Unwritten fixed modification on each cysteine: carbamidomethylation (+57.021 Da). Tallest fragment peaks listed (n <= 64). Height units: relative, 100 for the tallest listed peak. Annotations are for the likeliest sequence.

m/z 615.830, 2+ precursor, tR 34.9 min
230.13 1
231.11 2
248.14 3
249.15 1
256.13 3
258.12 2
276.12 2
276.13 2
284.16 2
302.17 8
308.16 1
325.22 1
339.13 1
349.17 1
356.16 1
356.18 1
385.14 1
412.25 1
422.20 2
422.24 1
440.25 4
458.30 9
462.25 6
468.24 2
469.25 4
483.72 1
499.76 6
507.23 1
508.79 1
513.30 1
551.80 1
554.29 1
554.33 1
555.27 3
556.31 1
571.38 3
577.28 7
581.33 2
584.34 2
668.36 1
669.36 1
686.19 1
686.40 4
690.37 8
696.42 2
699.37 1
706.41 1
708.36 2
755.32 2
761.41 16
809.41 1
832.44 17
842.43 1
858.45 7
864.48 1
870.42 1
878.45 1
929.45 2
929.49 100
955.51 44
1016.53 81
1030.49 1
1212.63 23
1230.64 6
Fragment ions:
349.17	y3
462.25	y4
577.28	y5
690.37	y6
761.41	y7
832.44	y8
929.49	y9
1016.53	y10
302.17	b3
499.76	y10-18^2+
556.31	y11-18^2+
284.16	b3-18
864.48	b9-18
256.13	internal SPA
468.24	internal PAALD
Suggested sequence: TLSPAALDLSDK (prob. 99%)
Formula: C53H91N13O20
Calculated monoisotopic mass: 1229.6503 Da
Intensity explained: 61%
Bond coverage: 8 of 11
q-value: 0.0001
Species: Caulobacter vibrioides
Precursor neutral mass: 1229.645 Da

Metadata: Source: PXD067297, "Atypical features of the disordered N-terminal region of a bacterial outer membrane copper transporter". The sample comes from Caulobacter vibrioides NA1000. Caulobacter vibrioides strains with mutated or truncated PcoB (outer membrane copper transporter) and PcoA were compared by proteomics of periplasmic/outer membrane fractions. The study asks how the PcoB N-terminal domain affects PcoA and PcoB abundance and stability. Conditions of this sample: strain: NA1000; medium: PYE. Digest: trypsin. Which instrument? timsTOF Pro.